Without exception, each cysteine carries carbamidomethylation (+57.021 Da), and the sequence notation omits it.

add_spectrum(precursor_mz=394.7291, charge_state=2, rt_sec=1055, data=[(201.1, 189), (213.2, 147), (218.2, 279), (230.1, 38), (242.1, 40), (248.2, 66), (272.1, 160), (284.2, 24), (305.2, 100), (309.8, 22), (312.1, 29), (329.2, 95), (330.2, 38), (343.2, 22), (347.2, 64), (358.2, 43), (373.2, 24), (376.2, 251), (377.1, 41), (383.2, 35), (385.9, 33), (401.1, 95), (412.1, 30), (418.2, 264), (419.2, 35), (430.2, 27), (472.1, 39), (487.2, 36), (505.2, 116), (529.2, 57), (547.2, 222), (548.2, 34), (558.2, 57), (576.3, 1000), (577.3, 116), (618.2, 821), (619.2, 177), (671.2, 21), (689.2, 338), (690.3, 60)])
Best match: VLAEAGTK
Assignment confidence: firm
Modified residues: none
Calculated monoisotopic mass: 787.4440 Da
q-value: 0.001
Protein: Pyruvate carboxylase (pyc, Q9KWU4)
Species: Bacillus subtilis
Measured neutral mass: 787.444 Da
Peak labels:
| m/z | ion |
|---|---|
| 576.3 | y6 |
| 689.2 | y7 |
| 376.2 | y4 |
| 213.2 | b2 |
| 505.2 | y5 |
| 577.3 | y6 iso1 |
| 305.2 | y3 |
| 248.2 | y2 |
| 690.3 | y7 iso1 |
| 358.2 | y4-H2O |
| 377.1 | y4 iso1 |
| 230.1 | y2-H2O |
| 487.2 | y5-H2O |
| 284.2 | b3 |

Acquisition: The sample material stems from Bacillus subtilis subsp. subtilis NCIB 3610 = ATCC 6051 = DSM 10. Cleavage enzyme: trypsin. Acquired with HCD fragmentation. Fragment m/z values are accurate only to about 0.5.